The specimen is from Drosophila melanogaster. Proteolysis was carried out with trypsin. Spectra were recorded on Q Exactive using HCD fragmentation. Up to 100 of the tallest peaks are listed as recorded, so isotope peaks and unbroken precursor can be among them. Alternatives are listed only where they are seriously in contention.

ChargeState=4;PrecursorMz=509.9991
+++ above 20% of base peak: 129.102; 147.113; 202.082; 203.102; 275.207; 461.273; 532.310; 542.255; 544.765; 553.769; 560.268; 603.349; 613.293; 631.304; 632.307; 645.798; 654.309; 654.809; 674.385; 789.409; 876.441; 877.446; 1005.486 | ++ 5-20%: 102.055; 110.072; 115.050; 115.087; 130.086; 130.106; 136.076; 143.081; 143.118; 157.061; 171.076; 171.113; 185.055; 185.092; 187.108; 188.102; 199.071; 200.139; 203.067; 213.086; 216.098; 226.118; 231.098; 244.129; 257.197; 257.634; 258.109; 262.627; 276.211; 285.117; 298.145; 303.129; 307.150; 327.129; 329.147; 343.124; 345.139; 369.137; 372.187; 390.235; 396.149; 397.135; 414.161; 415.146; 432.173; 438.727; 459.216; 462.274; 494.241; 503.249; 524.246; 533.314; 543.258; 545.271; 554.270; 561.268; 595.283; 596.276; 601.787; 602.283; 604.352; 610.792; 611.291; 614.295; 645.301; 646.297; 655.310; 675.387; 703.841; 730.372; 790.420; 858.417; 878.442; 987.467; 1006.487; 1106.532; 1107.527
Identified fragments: 102.055: imm E | 115.087: int. AA-CO | 129.102: y(1)-H2O | 130.086: y(1)-NH3 | 130.106: y(1)-H2O iso1 | 143.081: int. AA | 143.118: int. AV-CO | 147.113: y(1) | 171.113: int. AV | 185.055: int. DS-H2O | 187.108: y(3)-NH3++ | 188.102: int. NT-CO | 200.139: b(2) | 202.082: int. SN | 203.067: int. DS | 203.102: int. TE-CO | 213.086: int. TE-H2O | 216.098: int. NT | 231.098: int. TE | 244.129: int. DK | 257.197: y(2)-H2O | 258.109: int. DAA | 275.207: y(2) | 276.211: y(2) iso1 | 285.117: int. SNT-H2O | 303.129: int. SNT | 307.150: b(7)-H2O++ | 327.129: int. NTE-H2O | 329.147: int. DAAA | 345.139: int. NTE | 372.187: b(4) | 390.235: y(3) | 432.173: int. SNTE | 438.727: y(9)++ | 459.216: b(5) | 461.273: y(4) | 462.274: y(4) iso1 | 494.241: y(10)-H2O++ | 503.249: y(10)++ | 532.310: y(5) | 533.314: y(5) iso1 | 542.255: b(6)-H2O | 543.258: b(6)-H2O iso1 | 544.765: y(11)-H2O++ | 545.271: y(11)-H2O++ iso1 | 553.769: y(11)++ | 554.270: y(11)++ iso1 | 560.268: b(6) | 561.268: b(6) iso1 | 601.787: y(12)-H2O++ | 602.283: y(12)-NH3++ | 603.349: y(6) | 604.352: y(6) iso1 | 610.792: y(12)++ | 611.291: y(12)++ iso1 | 613.293: y(19)+++ | 631.304: b(7) | 632.307: b(7) iso1 | 645.301: y(13)-H2O++ | 645.798: y(13)-NH3++ | 646.297: y(13)-NH3++ iso1 | 654.309: y(13)++ | 654.809: y(13)++ iso1 | 655.310: y(13)++ iso2 | 674.385: y(7) | 675.387: y(7) iso1 | 703.841: y(14)++ | 730.372: b(8) | 789.409: y(8) | 876.441: y(9) | 877.446: y(9) iso1 | 878.442: y(9) iso2 | 987.467: y(10)-H2O | 1005.486: y(10) | 1006.487: y(10) iso1 | 1106.532: y(11) | 1107.527: y(11) iso1
Candidates, best first:
- AKGDSTAVSNTESDAAAADKK	secure
Calculated mass: 2035.9658 Da
Intensity explained: 88%
Bond coverage: 18 of 20
Residues whose order the peaks leave open: A1-K2, G3-D4